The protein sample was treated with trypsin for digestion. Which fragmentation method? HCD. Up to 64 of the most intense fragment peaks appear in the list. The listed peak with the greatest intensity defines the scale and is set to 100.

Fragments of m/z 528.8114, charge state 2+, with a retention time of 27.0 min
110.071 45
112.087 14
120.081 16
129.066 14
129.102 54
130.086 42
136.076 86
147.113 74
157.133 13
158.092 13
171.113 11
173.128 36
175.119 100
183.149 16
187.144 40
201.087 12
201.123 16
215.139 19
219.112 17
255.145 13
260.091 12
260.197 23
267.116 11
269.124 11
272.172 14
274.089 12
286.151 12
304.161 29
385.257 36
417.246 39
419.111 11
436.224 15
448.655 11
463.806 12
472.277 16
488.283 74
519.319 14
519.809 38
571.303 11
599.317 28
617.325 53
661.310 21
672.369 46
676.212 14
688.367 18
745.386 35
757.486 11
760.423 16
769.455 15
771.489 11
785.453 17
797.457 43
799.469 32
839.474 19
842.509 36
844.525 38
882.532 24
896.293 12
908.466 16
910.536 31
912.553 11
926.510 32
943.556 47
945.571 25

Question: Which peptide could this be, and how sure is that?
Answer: LSSLRDIPR
Probability: 0.99

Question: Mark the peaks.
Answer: 175.119 is y1; 672.369 is b6; 519.809 is parent-H2O^2; 385.257 is y3; 173.128 is a2; 926.510 is y8-NH3; 839.474 is y7-NH3; 785.453 is b7; 201.123 is b2; 472.277 is y8^2; 112.087 is R-NH3 immonium; 272.172 is y2; 255.145 is y2-NH3; 158.092 is y1-NH3

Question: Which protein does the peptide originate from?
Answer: Neurocan core protein (Ncan, P55066, Mus musculus), residues 66 to 74.

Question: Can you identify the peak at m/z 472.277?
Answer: That peak, m/z 472.277, is y8^2: the last 8 residues (SSLRDIPR), charge 2+.

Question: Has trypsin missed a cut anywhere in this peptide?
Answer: 1: after R5.